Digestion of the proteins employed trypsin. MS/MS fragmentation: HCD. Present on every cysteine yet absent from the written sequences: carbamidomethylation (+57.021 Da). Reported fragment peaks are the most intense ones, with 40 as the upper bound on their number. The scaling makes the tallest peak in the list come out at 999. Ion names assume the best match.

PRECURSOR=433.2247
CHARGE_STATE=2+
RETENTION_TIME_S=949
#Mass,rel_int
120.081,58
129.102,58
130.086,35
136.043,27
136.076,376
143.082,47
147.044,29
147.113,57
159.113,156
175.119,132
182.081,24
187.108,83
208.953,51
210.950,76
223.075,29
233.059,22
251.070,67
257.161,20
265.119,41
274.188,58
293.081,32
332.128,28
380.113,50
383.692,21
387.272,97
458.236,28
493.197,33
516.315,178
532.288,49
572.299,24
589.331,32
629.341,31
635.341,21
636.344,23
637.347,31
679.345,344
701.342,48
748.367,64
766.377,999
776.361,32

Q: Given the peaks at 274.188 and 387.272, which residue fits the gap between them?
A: The separation is 113.084, consistent with leucine or isoleucine (L/I) at residue mass 113.084.

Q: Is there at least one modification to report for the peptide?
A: Yes. On the peptide: dioxidation on M3.

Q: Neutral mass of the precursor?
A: 864.435 Da, where the mass equals 2 times (m/z − 1.00728).

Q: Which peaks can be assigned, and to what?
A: 766.38 (y6), 679.35 (y5), 516.32 (y4), 159.11 (a2), 175.12 (y1), 387.27 (y3), 187.11 (b2), 251.07 (int(SM[+31.9898])), 748.37 (y6-H2O), 274.19 (y2), 380.11 (int(SM[+31.9898]E)), 493.20 (int(SM[+31.9898]EL)), 293.08 (int(M[+31.9898]E)), 223.08 (int(SM[+31.9898]-CO)), 332.13 (b3-H2O), 233.06 (int(SM[+31.9898]-H2O)), 383.69 (y6^2+), 257.16 (y2-NH3)

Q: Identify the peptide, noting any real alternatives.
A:
* VSM[+31.9898]ELVR - 0.90

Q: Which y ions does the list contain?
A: y1, y2, y3, y4, y5 and y6.